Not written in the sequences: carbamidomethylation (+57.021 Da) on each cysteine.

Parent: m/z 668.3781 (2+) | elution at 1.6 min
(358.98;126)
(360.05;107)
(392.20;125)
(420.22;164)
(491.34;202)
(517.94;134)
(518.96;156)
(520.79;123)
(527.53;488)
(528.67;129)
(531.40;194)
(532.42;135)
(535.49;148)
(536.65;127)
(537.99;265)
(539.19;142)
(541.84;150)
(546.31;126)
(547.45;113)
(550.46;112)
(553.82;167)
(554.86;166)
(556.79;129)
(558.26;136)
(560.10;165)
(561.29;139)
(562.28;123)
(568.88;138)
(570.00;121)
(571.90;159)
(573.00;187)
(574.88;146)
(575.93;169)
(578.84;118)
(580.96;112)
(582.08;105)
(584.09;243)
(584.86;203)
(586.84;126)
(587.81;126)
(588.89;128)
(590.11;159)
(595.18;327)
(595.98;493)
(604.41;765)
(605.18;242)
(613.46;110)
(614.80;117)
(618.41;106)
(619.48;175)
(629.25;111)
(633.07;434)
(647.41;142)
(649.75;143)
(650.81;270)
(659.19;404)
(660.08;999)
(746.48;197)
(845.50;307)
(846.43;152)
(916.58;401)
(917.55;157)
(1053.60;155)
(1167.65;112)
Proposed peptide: APNHAVVTRKDK, 99%
Modifications: none
Calculated monoisotopic mass: 1334.7419 Da
Error: -0.2 ppm
Organism: Homo sapiens
Peak labels: 527.53 [y9++]; 633.07 [y11++]; 659.19 [prec-H2O++]; 916.58 [y8]; 845.50 [y7]; 491.34 [b5]; 746.48 [y6]; 420.22 [b4]; 917.55 [y8 isotope]; 1053.60 [y9]; 846.43 [y7 isotope]; 647.41 [y5]; 546.31 [y4]; 392.20 [a4]; 1167.65 [y10]

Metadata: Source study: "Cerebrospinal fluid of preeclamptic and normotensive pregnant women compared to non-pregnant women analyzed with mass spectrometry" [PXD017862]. The sample comes from Homo sapiens. The protein sample was treated with trypsin for digestion. Note that the data were acquired on Orbitrap Fusion Lumos with HCD fragmentation. Expect fragment mass errors of up to 0.5 m/z.